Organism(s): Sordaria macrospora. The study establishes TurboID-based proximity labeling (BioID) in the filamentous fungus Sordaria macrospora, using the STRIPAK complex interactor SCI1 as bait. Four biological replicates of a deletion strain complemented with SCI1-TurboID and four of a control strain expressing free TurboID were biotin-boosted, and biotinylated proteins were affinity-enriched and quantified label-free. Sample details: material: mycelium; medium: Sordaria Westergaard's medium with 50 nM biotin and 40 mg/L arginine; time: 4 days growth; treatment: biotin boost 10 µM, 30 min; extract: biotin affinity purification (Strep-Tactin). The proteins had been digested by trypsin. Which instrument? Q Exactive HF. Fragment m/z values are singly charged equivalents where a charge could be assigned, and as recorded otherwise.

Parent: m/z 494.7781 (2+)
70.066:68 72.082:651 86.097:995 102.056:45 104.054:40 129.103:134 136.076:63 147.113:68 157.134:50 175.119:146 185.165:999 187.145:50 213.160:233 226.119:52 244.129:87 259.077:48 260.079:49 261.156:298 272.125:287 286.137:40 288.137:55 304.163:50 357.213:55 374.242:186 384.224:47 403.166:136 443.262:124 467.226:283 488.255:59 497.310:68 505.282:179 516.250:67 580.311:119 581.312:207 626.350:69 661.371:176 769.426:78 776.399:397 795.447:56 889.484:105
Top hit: VLDGVMLNK - almost certain
Mass error: -0.7 ppm | Precursor neutral mass: 987.542 Da
Annotation: a2 185.165; imm L/I 86.097; imm V 72.082; y7 776.399; y2 261.156; DGV internal 272.125; b2 213.160; y3 374.242; y4 505.282; y6 661.371; DGVM internal 403.166; y1-H2O 129.103; y8 889.484; y2-NH3 244.129; y1 147.113; y4-NH3 488.255; GVM internal 288.137; y3-NH3 357.213; imm M 104.054